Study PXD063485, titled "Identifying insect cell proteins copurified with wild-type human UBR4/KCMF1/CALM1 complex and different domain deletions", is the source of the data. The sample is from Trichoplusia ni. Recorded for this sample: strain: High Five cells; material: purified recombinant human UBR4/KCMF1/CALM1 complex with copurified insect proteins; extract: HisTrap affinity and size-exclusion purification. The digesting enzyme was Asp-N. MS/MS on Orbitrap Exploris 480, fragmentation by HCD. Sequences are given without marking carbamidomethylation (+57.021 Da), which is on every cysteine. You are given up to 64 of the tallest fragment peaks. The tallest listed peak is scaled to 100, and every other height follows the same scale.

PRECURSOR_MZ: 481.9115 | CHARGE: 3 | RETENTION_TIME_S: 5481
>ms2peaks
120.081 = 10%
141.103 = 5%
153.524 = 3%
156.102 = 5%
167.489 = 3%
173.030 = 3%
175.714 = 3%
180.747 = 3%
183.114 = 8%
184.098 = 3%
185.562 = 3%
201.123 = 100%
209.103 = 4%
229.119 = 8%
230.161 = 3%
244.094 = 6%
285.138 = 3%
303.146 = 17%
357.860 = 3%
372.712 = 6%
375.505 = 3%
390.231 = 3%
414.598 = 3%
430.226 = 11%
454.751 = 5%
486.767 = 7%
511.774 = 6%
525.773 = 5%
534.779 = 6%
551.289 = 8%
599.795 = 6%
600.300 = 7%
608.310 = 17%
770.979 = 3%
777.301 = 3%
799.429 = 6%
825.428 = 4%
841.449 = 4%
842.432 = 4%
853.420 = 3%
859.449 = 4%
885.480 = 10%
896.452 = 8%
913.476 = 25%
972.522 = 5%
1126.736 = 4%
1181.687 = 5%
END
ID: DLNEIDRLTAHF - 99%
Modifications: none; Theoretical neutral mass: 1442.7154 Da; Error: -1.9 ppm; Bonds covered: 6 of 11; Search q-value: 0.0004; Protein match: Cleavage and polyadenylation specificity factor subunit 1 (LOC113499249, A0A7E5W4M1); Residues: 1452-1463; Precursor neutral mass: 1442.713 Da; Order not fixed by the main ion series: D1-L2, R7-A10, H11-F12
Assigned peaks: 120.081 imm(F), 201.123 a2, 209.103 internal AH, 229.119 b2, 244.094 internal NE, 303.146 y2, 372.712 y6++, 430.226 y7++, 486.767 y8++, 551.289 y9++, 599.795 y10-NH3++, 600.300 y10-NH3++ isotope, 608.310 y10++, 859.449 y7, 972.522 y8